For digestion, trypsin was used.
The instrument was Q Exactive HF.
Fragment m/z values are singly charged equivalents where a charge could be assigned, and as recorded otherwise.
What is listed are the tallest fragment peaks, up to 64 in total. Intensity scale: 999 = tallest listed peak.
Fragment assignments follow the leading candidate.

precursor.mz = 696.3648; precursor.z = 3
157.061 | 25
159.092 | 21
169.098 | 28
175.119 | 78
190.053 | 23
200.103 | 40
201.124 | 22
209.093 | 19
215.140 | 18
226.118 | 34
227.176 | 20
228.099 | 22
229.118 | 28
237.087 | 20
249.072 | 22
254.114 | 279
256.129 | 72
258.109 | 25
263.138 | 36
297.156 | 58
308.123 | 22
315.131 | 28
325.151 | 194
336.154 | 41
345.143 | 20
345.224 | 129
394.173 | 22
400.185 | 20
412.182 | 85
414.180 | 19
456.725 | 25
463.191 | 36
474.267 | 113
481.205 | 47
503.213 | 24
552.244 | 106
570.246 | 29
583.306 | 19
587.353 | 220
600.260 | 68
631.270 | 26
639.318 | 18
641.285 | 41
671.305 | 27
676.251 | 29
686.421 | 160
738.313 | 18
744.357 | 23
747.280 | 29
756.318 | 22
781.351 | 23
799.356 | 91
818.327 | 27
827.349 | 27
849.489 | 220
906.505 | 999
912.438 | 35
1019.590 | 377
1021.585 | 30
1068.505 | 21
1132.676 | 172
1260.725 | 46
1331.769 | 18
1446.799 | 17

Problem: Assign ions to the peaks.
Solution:
ion	m/z
y1	175.119
y3	345.224
y4	474.267
y5	587.353
y6	686.421
y7	849.489
y8	906.505
y9	1019.590
y10	1132.676
y11	1260.725
y12	1331.769
y13	1446.799
b1	157.061
b2	254.114
b3	325.151
b4	412.182
b6	570.246
b7	641.285
b8	756.318
b9	827.349
b11	1068.505
b2-NH3	237.087
b3-NH3	308.123
b4-H2O	394.173
b5-H2O	481.205
b6-H2O	552.244
b8-H2O	738.313
a2	226.118
a3	297.156
a9	799.356
int. PA	169.098
int. AQ	200.103
int. LL	227.176
int. PAS	256.129
int. AAD	258.109
int. YV	263.138
int. DAQ	315.131
int. SAAD	345.143

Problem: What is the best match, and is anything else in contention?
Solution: {"[Formyl]-QPASSAADAQLLGYVLEGIR": 0.90}

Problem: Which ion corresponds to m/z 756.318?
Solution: m/z 756.318 is identified as b8, representing the first 8 residues (QPASSAAD), charge 1+.